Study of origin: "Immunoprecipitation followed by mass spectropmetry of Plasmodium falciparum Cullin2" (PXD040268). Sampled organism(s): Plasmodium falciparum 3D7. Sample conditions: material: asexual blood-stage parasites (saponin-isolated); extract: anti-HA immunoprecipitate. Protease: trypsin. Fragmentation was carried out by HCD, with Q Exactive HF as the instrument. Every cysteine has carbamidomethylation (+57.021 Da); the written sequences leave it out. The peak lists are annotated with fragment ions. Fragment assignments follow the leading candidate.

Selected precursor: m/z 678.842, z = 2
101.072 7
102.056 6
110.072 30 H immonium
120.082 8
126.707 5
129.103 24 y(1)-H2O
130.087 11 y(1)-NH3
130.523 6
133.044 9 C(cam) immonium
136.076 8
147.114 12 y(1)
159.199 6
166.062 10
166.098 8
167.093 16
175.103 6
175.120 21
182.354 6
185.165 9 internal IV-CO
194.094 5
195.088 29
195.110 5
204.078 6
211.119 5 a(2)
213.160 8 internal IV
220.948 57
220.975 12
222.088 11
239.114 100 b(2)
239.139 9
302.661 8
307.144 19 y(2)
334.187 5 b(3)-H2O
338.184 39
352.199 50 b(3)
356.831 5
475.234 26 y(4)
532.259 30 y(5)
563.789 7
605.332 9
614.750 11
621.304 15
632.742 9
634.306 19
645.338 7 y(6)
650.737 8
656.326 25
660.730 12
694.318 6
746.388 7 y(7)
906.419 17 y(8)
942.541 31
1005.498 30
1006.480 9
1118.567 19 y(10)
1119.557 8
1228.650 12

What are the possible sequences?
THIVCTLGPACK
ID confidence: secure, 99%

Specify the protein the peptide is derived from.
Pyruvate kinase (PF3D7_0626800, C6KTA4), residues 39 to 50.

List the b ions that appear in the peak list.
b2 and b3.